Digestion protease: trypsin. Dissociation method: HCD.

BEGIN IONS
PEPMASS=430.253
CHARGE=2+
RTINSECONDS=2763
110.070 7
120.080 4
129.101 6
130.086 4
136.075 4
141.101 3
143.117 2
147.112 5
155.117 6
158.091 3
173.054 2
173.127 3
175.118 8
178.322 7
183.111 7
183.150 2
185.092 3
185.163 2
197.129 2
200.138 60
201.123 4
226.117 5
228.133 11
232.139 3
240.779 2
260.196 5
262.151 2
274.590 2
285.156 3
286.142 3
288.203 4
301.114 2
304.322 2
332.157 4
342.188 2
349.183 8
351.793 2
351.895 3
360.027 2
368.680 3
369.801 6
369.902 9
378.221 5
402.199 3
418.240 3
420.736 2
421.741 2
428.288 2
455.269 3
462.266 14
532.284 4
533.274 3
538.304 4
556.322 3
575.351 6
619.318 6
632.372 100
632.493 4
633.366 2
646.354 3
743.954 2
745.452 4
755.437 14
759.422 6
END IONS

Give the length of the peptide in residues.
Residue count: 8.

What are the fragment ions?
158.091 (y1-NH3) | 173.127 (int. LS-CO) | 175.118 (y1) | 183.111 (int. LS-H2O) | 200.138 (a2) | 201.123 (int. LS) | 228.133 (b2) | 262.151 (y2) | 285.156 (b3) | 332.157 (y3-NH3) | 349.183 (y3) | 421.741 (prec-NH3(2+)) | 462.266 (y4) | 575.351 (y5) | 632.372 (y6) | 745.452 (y7)

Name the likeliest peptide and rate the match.
NIGLLSSR
Confidence: firm
Lower-ranked matches: -

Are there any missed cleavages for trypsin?
No.

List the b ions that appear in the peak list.
b2 and b3.